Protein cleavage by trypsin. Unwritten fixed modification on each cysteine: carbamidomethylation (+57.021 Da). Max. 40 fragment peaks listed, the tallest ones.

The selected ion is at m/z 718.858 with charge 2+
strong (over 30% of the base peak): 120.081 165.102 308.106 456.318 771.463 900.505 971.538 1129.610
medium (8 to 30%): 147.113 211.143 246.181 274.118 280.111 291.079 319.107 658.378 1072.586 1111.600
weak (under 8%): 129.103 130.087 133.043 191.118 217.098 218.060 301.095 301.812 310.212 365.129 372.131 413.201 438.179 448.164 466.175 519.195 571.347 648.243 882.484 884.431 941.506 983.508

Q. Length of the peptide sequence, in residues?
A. 13 amino acid residues.

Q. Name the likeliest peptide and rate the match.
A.
- FCGTAELSDPLVK, probability 99%

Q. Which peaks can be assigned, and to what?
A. y1 147.113; y2 246.181; y4 456.318; y5 571.347; y6 658.378; y7 771.463; y8 900.505; y9 971.538; y10 1072.586; y11 1129.610; b2 308.106; b3 365.129; b4 466.175; y1-H2O 129.103; y1-NH3 130.087; y11-H2O 1111.600; b4-H2O 448.164; b6-H2O 648.243; a2 280.111; a4 438.179; internal PL 211.143; internal CG 218.060; internal CGT-H2O 301.095; internal PLV 310.212; internal CGT 319.107; internal LSDP 413.201; imm. F 120.081; imm. C(cam) 133.043